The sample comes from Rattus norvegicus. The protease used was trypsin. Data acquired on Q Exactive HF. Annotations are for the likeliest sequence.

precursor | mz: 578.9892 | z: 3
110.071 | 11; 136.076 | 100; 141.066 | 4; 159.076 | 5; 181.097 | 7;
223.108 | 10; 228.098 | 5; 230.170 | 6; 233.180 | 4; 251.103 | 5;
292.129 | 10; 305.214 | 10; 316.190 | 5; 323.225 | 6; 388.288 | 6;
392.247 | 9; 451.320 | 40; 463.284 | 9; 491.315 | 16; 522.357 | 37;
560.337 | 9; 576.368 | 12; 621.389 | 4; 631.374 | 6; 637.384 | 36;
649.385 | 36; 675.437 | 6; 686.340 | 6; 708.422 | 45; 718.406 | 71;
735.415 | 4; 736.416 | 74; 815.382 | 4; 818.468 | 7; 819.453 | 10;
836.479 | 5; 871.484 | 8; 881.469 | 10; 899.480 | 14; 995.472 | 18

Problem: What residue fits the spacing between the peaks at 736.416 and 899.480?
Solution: With a residue mass of 163.063, tyrosine (Y) matches the gap of 163.064.

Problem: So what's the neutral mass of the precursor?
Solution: Subtract 1.00728 from the m/z and multiply the result by 3: 1733.946 Da.

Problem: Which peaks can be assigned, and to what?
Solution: y1 = 451.320, y2 = 522.357, y3 = 637.384, y4 = 708.422, y5 = 836.479, b1 = 392.247, b2 = 491.315, b4 = 649.385, b5 = 736.416, b6 = 899.480, y5-H2O = 818.468, y5-NH3 = 819.453, b3-H2O = 560.337, b4-H2O = 631.374, b5-H2O = 718.406, b6-H2O = 881.469, a4 = 621.389, a6 = 871.484, int(SA-H2O) = 141.066, int(SA) = 159.076, int(SY-CO) = 223.108, int(SY) = 251.103, int(YQ) = 292.129, imm. Y = 136.076, whole tag = 305.214

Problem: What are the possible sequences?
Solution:
#1 [TMTpro]-SVSASYQADAK[TMTpro] - 99%
Probable co-eluting peptide: [TMTpro]-ASLVPM[Oxidation]EHC[Carbamidomethyl]ITR [z=3] - b2 = 463.284, b3 = 576.368, b4 = 675.437, y5 = 686.340, y6 = 815.382